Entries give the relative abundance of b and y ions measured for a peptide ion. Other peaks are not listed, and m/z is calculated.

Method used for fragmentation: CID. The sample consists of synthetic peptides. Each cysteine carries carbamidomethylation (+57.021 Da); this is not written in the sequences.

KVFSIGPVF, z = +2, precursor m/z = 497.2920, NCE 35
166.086 35 y1
228.171 4 b2
265.155 2 y2
288.181 1 b5++
316.692 1 b6++
362.207 9 y3
365.218 4 b7++
375.239 30 b3
414.753 21 b8++
419.229 96 y4
462.271 12 b4
532.313 13 y5
575.355 100 b5
619.345 28 y6
632.377 12 b6
729.429 2 b7
766.413 11 y7
828.498 98 b8
865.482 1 y8

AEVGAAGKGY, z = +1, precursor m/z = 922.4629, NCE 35
300.155 5 b3
357.177 3 b4
367.198 23 y3
424.219 47 y4
428.214 14 b5
495.256 33 y5
499.251 44 b6
556.273 34 b7
566.293 12 y6
623.315 41 y7
684.367 54 b8
722.383 100 y8
741.389 95 b9
851.426 3 y9

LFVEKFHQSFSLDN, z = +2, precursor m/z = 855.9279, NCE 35
248.088 1 y2
261.160 4 b2
360.228 4 b3
361.172 2 y3
448.204 4 y4
451.250 1 b7++
474.215 1 y8++
489.271 6 b4
515.279 2 b8++
558.795 2 b9++
595.272 6 y5
611.796 2 y10++
617.366 4 b5
632.330 8 b10++
676.318 9 y11++
682.304 10 y6
725.852 12 y12++
732.388 20 b12++
764.434 16 b6
789.901 100 b13++
799.386 15 y13++
810.363 22 y7
901.493 21 b7
947.422 9 y8
1029.552 22 b8
1094.490 8 y9
1116.584 11 b9
1222.585 8 y10
1263.652 15 b10
1350.684 4 b11
1351.628 8 y11
1450.696 3 y12
1463.768 3 b12
1578.795 1 b13

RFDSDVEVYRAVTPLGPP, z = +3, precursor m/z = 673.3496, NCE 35
213.123 7 y2
270.145 5 y3
304.177 1 b2
311.135 1 b5++
383.229 1 y4
419.204 1 b3
425.190 1 b7++
454.272 1 y9++
474.725 1 b8++
480.282 43 y5
556.256 1 b9++
581.329 61 y6
585.338 2 y11++
621.263 3 b5
634.307 23 b10++
649.859 5 y12++
680.398 1 y7
699.393 1 y13++
719.360 98 b12++
720.331 100 b6
751.435 3 y8
756.906 1 y14++
769.884 67 b13++
800.422 2 y15++
818.410 4 b14++
849.374 1 b7
857.936 1 y16++
874.952 45 b15++
903.463 100 b16++
907.536 2 y9
931.470 1 y17++
948.442 1 b8
951.989 6 b17++
1070.599 1 y10
1111.505 1 b9

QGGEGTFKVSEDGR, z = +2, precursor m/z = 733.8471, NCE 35
232.140 94 y2
243.109 3 b3
347.167 31 y3
372.151 6 b4
395.706 2 y7++
403.196 2 b8++
429.173 2 b5
469.241 4 y8++
476.210 10 y4
496.246 8 b10++
519.764 3 y9++
530.221 4 b6
548.275 57 y10++
560.767 3 b11++
563.242 100 y5
612.796 10 y11++
618.281 4 b12++
641.307 42 y12++
646.791 4 b13++
662.310 65 y6
669.818 31 y13++
677.289 9 b7
790.405 35 y7
805.384 8 b8
904.452 12 b9
937.474 34 y8
991.484 2 b10
1038.521 11 y9
1095.543 36 y10
1120.527 9 b11
1224.585 2 y11
1235.554 59 b12
1281.607 3 y12
1292.575 4 b13
1338.628 1 y13

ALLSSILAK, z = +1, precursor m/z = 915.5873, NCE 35
298.213 17 b3
331.234 42 y3
385.245 25 b4
444.318 41 y4
472.277 43 b5
531.350 36 y5
585.361 100 b6
618.382 63 y6
698.445 47 b7
731.466 51 y7
769.482 30 b8
844.550 5 y8

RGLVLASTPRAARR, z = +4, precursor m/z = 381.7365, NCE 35
111.078 1 y2+++
158.436 1 y4+++
164.111 1 b3++
166.114 1 y2++
175.119 4 y1
210.470 1 y5+++
213.645 1 b4++
214.130 1 b2
237.151 1 y4++
242.821 1 y6+++
270.187 4 b5++
276.503 1 y7+++
305.514 13 y8+++
305.705 13 b6++
315.201 1 y5++
327.214 21 b3
329.193 32 y9+++
349.221 2 b7++
351.217 1 b10+++
363.728 19 y6++
366.888 35 y10+++
398.575 6 b12+++
399.745 2 b8++
402.257 1 y3
414.252 12 y7++
426.282 76 b4
437.605 1 y12+++
450.609 6 b13+++
456.613 3 y13+++
457.768 100 y8++
473.294 1 y4
493.286 90 y9++
526.322 1 b10++
539.366 30 b5
549.828 24 y10++
599.362 1 y11++
610.404 4 b6
629.395 1 y5
684.415 1 y13++
697.436 1 b7
798.483 1 b8

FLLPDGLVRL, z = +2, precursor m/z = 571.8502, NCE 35
261.160 41 b2
288.203 2 y2
336.706 1 y6++
374.244 24 b3
385.232 12 y7++
387.271 2 y3
441.774 39 y8++
471.297 1 b4
498.316 1 y9++
500.355 1 y4
506.303 9 b9++
557.377 3 y5
586.324 1 b5
643.345 1 b6
672.404 2 y6
756.429 1 b7
769.457 100 y7
855.497 1 b8
882.541 19 y8
995.625 1 y9
1011.599 1 b9

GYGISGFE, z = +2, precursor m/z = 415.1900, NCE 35
148.060 42 y1
221.092 31 b2
278.114 14 b3
295.129 51 y2
352.150 8 y3
391.198 28 b4
439.182 28 y4
478.230 3 b5
535.251 28 b6
552.266 9 y5
609.288 100 y6
682.320 95 b7
772.351 1 y7

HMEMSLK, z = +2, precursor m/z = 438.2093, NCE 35
147.113 16 y1
239.638 1 y4++
260.197 7 y2
269.107 54 b2
304.160 1 y5++
347.229 6 y3
365.157 1 b6++
369.680 1 y6++
398.149 13 b3
478.269 22 y4
529.190 9 b4
607.312 88 y5
616.222 19 b5
729.306 40 b6
738.352 100 y6

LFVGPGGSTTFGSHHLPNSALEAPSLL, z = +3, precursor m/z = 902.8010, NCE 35
261.160 3 b2
332.218 2 y3
360.228 5 b3
417.250 5 b4
429.271 32 y4
500.308 11 y5
514.302 1 b5
571.324 1 b6
628.345 1 b7
629.350 2 y6
673.330 4 b14++
681.375 1 y13++
715.377 1 b8
742.435 4 y7
798.402 4 b16++
813.472 1 y8
821.931 15 y16++
895.465 1 y17++
947.466 3 b19++
982.984 8 b20++
996.513 2 y19++
1014.547 3 y10
1040.029 26 y20++
1064.541 1 b11
1104.048 65 b22++
1111.599 2 y11
1121.563 1 b12
1145.577 75 y23++
1188.093 1 b24++
1208.595 1 b13
1223.622 100 y25++
1224.683 25 y12
1231.609 26 b25++
1297.156 1 y26++
1361.742 1 y13
1595.797 1 b16
1642.855 1 y16
1789.923 1 y17
1964.961 1 b20

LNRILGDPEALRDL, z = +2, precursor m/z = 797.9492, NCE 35
228.134 1 b2
247.129 1 y2
384.235 2 b3
403.230 1 y3
407.227 1 y7++
440.256 1 b8++
497.319 1 b4
516.314 1 y4
540.296 1 b10++
587.351 9 y5
596.838 1 b11++
606.335 1 y11++
610.404 2 b5
667.425 1 b6
674.888 3 b12++
684.386 4 y12++
716.394 1 y6
732.402 11 b13++
741.407 15 y13++
782.452 100 b7
813.446 93 y7
879.505 1 b8
928.473 1 y8
985.495 2 y9
1008.547 4 b9
1079.584 1 b10
1098.579 2 y10
1192.668 1 b11
1211.663 2 y11
1367.764 1 y12
1463.797 1 b13
1481.807 1 y13

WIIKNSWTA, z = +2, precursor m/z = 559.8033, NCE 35
191.103 14 y2
271.178 1 b4++
300.171 42 b2
328.200 1 b5++
377.182 3 y3
410.222 1 y7++
413.255 18 b3
464.214 4 y4
464.756 9 b7++
466.764 1 y8++
515.279 100 b8++
541.350 36 b4
578.257 1 y5
655.393 2 b5
706.352 22 y6
742.425 7 b6
819.436 99 y7
928.504 38 b7
932.520 4 y8
1029.552 1 b8